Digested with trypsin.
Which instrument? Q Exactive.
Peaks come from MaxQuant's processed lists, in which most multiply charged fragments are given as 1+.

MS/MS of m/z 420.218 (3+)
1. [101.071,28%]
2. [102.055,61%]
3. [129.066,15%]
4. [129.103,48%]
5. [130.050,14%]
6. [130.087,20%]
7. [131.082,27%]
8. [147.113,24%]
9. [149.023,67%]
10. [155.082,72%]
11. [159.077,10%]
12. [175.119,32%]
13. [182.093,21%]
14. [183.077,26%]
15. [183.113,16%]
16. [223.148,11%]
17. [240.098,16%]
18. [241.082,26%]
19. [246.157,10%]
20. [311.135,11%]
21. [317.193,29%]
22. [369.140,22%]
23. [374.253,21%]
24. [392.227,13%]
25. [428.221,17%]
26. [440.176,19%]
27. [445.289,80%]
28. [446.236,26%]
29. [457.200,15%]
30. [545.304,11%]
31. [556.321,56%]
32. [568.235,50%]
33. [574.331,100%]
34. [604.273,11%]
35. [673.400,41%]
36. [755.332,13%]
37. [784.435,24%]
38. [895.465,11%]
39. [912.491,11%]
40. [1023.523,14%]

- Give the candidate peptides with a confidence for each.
  * QAEEQVEAARK (99%)

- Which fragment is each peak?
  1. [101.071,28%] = a1
2. [102.055,61%] = Imm-E
3. [129.066,15%] = ?
4. [129.103,48%] = y1-H2O
5. [130.050,14%] = ?
6. [130.087,20%] = y1-NH3
7. [131.082,27%] = ?
8. [147.113,24%] = y1
9. [149.023,67%] = ?
10. [155.082,72%] = ?
11. [159.077,10%] = ?
12. [175.119,32%] = ?
13. [182.093,21%] = b2-H2O
14. [183.077,26%] = b2-NH3
15. [183.113,16%] = ?
16. [223.148,11%] = y4++
17. [240.098,16%] = ?
18. [241.082,26%] = ?
19. [246.157,10%] = ?
20. [311.135,11%] = b3-H2O
21. [317.193,29%] = ?
22. [369.140,22%] = ?
23. [374.253,21%] = y3
24. [392.227,13%] = y7-H2O++
25. [428.221,17%] = ?
26. [440.176,19%] = b4-H2O
27. [445.289,80%] = y4
28. [446.236,26%] = ?
29. [457.200,15%] = ?
30. [545.304,11%] = ?
31. [556.321,56%] = y5-H2O
32. [568.235,50%] = b5-H2O
33. [574.331,100%] = y5
34. [604.273,11%] = ?
35. [673.400,41%] = y6
36. [755.332,13%] = ?
37. [784.435,24%] = y7-NH3
38. [895.465,11%] = ?
39. [912.491,11%] = y8-H2O
40. [1023.523,14%] = ?

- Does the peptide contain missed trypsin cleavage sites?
  1 left uncut: after R10.